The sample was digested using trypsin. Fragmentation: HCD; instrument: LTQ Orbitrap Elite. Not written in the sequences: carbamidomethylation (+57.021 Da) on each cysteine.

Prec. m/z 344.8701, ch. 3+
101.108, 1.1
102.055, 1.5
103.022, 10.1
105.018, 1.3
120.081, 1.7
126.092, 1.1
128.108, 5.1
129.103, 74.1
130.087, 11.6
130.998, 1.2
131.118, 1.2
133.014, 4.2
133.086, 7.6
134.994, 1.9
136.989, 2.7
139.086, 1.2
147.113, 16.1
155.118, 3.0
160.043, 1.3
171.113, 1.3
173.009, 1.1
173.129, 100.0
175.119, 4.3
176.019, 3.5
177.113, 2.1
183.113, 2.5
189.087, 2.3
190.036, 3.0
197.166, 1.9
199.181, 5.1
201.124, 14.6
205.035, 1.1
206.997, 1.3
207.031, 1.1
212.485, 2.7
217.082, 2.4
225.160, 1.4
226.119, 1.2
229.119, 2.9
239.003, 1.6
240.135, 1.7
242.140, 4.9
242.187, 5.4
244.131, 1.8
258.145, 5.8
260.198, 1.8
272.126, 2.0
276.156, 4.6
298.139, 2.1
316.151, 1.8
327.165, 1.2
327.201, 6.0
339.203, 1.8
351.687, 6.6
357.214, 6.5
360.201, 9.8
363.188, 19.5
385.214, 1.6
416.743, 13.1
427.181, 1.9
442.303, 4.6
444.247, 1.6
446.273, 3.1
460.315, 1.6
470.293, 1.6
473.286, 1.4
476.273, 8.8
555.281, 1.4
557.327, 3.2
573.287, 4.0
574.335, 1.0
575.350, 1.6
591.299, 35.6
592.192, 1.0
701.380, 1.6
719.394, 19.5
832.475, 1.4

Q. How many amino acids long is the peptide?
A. The peptide has 9 residues.

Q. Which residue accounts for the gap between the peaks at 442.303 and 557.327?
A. The residue matching the gap of 115.024 is aspartate (D), residue mass 115.027.

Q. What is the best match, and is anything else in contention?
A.
1. SLLKDISQ[Deamidated]K (99%)

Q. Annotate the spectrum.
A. K immonium 101.11; y1-H2O 129.10; y1-NH3 130.09; y1 147.11; a2 173.13; b2-H2O 183.11; int. SQ[Deamidated]-CO 189.09; b2 201.12; int. SQ[Deamidated] 217.08; int. DI 229.12; int. LK 242.19; int. KD 244.13; y2-H2O 258.15; y2 276.16; int. DIS-H2O 298.14; int. DIS 316.15; b6-NH3^2 327.20; y6-NH3^2 351.69; int. LKD 357.21; y6^2 360.20; y3 363.19; y7^2 416.74; b4 442.30; int. KDIS 444.25; y8^2 473.29; y4 476.27; b5 557.33; y5-H2O 573.29; y5 591.30; y6-H2O 701.38; y6 719.39; y7 832.48

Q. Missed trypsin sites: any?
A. 1, after K4.

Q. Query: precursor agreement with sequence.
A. Using the theoretical m/z of 344.8694, one obtains an error of +2.1 ppm.